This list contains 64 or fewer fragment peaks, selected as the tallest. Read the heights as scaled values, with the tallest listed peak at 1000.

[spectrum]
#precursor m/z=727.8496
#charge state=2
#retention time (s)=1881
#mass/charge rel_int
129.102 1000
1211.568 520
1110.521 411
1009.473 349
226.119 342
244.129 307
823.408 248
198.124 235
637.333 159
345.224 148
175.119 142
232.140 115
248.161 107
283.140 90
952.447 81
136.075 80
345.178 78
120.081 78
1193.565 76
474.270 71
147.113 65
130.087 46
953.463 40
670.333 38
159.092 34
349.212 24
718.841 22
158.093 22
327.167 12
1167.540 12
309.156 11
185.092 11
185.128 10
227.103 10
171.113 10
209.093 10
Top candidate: N[Deamidated]KTTGEWYEIGR (high)
PTMs: deamidation on N1
Elemental formula: C64H95N17O22
Monoisotopic mass: 1453.6838 Da
Mass error: +0.6 ppm
Bond coverage: 11 of 11
Order not shown by the fragments: none
Peak annotations: {"y1": 175.12, "y2": 232.14, "y3": 345.22, "y4": 474.27, "y5": 637.33, "y6": 823.41, "y7": 952.45, "y8": 1009.47, "y9": 1110.52, "y10": 1211.57, "y11^2": 670.33, "b2": 244.13, "b3": 345.18, "y1-NH3": 158.09, "y10-H2O": 1193.57, "b2-H2O": 226.12, "b2-NH3": 227.10, "b3-H2O": 327.17, "p-H2O^2": 718.84, "IG internal": 171.11, "imm. Y": 136.08, "imm. W": 159.09}

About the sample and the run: Digestion was done with trypsin. Recorded on Q Exactive.